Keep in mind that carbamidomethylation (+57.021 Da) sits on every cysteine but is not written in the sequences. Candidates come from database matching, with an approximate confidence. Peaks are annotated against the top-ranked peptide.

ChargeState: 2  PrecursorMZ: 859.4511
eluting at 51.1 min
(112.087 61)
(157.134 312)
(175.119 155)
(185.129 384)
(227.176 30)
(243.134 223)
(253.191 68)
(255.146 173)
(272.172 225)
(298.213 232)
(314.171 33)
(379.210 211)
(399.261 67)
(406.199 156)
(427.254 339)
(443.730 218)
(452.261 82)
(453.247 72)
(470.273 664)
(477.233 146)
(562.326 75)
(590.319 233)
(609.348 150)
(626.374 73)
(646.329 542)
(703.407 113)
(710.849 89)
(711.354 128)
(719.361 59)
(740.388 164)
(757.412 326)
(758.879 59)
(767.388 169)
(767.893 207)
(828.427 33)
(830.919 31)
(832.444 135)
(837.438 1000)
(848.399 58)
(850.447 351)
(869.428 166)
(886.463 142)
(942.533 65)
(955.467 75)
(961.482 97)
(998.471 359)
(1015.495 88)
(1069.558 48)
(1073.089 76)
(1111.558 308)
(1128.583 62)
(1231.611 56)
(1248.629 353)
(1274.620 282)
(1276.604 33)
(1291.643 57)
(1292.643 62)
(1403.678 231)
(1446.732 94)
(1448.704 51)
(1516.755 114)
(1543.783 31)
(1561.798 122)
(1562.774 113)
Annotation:
112.087: imm. R-17
157.134: a2
175.119: y1
185.129: b2
227.176: II internal
243.134: IE internal
255.146: y2-17
272.172: y2
298.213: b3
399.261: a4
406.199: IEY internal
427.254: b4
443.730: y7^2
452.261: y4-18
453.247: y4-17
470.273: y4
562.326: a5
590.319: b5
609.348: y5-17
626.374: y5
646.329: y10^2
703.407: b6
710.849: y11^2
711.354: y11^2 13C
740.388: y6-17
757.412: y6
758.879: y12-17^2
767.388: y12^2
767.893: y12^2 13C
832.444: b7
850.447: p-18^2
869.428: y7-17
886.463: y7
961.482: b8
998.471: y8-17
1015.495: y8
1111.558: y9-17
1128.583: y9
1231.611: b10-17
1248.629: b10
1274.620: y10-17
1291.643: y10
1292.643: y10 13C
1446.732: b12
1516.755: y12-17
1543.783: b13
Peptide: AIIEYLEEMRPTPR
Confidence: 0.99
Chemical formula: C76H124N20O23S
Monoisotopic mass: 1716.8869 Da
Mass error: +0.4 ppm
Intensity explained: 78%
Bond coverage: 11 of 13
Species: Homo sapiens
Neutral mass: 1716.888 Da
Order not fixed by the main ion series: A1-I2, P11-T12

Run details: The sample originates from Homo sapiens. Peptide fragmentation: HCD.